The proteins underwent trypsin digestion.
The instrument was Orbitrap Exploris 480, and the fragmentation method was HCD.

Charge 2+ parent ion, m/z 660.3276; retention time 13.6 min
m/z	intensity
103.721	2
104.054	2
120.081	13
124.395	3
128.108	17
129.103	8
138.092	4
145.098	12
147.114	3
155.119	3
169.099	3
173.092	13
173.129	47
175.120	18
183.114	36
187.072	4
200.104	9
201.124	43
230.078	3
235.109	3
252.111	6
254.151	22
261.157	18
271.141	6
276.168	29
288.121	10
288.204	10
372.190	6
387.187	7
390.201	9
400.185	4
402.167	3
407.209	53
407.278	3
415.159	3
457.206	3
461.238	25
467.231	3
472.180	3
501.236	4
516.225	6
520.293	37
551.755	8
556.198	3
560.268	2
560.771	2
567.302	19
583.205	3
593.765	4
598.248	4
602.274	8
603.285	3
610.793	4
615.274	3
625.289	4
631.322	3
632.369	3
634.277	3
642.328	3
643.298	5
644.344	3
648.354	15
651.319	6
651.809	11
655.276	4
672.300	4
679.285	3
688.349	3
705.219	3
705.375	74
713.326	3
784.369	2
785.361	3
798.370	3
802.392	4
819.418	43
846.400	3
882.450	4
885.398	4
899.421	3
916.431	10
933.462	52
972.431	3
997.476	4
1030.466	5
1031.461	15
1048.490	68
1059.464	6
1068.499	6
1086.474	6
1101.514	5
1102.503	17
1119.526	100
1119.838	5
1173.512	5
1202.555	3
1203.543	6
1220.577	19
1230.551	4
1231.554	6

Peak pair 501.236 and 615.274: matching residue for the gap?
The spacing of 114.038 matches asparagine (N), whose residue mass is 114.043.

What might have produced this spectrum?
VTADNNGQIMTR
Confidence in the match: 99%

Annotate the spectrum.
175.120 → y1
276.168 → y2
407.209 → y3
520.293 → y4
648.354 → y5
705.375 → y6
819.418 → y7
933.462 → y8
467.231 → y8++
1048.490 → y9
1119.526 → y10
560.268 → y10++
1220.577 → y11
610.793 → y11++
201.124 → b2
387.187 → b4
501.236 → b5
615.274 → b6
672.300 → b7
631.322 → y5-NH3
688.349 → y6-NH3
802.392 → y7-NH3
916.431 → y8-NH3
1031.461 → y9-NH3
1101.514 → y10-H2O
1102.503 → y10-NH3
551.755 → y10-NH3++
1202.555 → y11-H2O
1203.543 → y11-NH3
602.274 → y11-NH3++
183.114 → b2-H2O
254.151 → b3-H2O
598.248 → b6-NH3
655.276 → b7-NH3
173.129 → a2
651.319 → prec-H2O++
651.809 → prec-NH3++
145.098 → internal-TA-CO
173.092 → internal-TA
187.072 → internal-AD
230.078 → internal-DN
288.121 → internal-TAD
402.167 → internal-TADN
415.159 → internal-ADNN
104.054 → Imm-M
560.771 → y10++ M+1

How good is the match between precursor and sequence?
Calculation gives m/z 660.3223, hence an error of +8.1 ppm.

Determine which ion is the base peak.
The ion y10 gives the peak at m/z 1119.526; it corresponds to the last 10 residues (ADNNGQIMTR), charge 1+.

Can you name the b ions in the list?
b2, b4, b5, b6 and b7.